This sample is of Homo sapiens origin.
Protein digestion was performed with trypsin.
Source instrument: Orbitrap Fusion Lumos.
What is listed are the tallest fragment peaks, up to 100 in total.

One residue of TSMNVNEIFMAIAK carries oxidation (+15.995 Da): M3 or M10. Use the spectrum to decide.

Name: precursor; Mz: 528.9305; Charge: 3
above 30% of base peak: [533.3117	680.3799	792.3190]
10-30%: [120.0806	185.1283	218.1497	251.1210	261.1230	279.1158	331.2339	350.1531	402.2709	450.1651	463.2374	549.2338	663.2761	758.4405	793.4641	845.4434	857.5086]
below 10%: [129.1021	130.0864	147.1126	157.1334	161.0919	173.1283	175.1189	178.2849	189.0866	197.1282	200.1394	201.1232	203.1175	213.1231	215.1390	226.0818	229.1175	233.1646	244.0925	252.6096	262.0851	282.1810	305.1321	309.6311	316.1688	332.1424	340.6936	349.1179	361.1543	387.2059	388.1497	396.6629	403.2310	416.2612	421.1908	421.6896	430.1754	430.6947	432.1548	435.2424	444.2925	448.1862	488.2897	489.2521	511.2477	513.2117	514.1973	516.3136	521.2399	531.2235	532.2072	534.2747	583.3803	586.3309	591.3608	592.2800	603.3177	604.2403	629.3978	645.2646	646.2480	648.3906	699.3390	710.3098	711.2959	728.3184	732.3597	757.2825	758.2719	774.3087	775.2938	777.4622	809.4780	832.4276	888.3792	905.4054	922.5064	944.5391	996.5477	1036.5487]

M3, not M10, is consistent with y5 at 533.3117, y6 at 680.3799 and b7 at 792.3190. The modification is located at M3, i.e. TSM(ox)NVNEIFMAIAK.

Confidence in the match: very high
Ions assigned: y6 (680.38); y5 (533.31); b7 (792.32); int FMA (350.15); immonium F (120.08); y4 (402.27); y2 (218.15); b5 (549.23); y7 (793.46); int AI (185.13); b4 (450.17); int FM (279.12); y3 (331.23); int FM-CO (251.12); b6 (663.28); int IFMA (463.24); y1 (147.11); b7-NH3 (775.29); y2-NH3 (201.12); b5-NH3 (532.21); int NE (244.09); b7-H2O (774.31); y8 (922.51); y1-H2O (129.10); a5 (521.24); int MAI (316.17); b2 (189.09); int NE-H2O (226.08); int M(ox)N (262.09); b7-CH4SO (728.32); int M(ox)NV (361.15); y6 2+ (340.69); y2-H2O (200.14); int SM(ox)NV (448.19); int MAIA (387.21); b6-NH3 (646.25); int AI-CO (157.13); b5-H2O (531.22); a2 (161.09); int SM(ox)N (349.12); y1-NH3 (130.09); b8 (905.41); b6-H2O (645.26); b8-NH3 (888.38); y9 (1036.55); b4-H2O (432.15)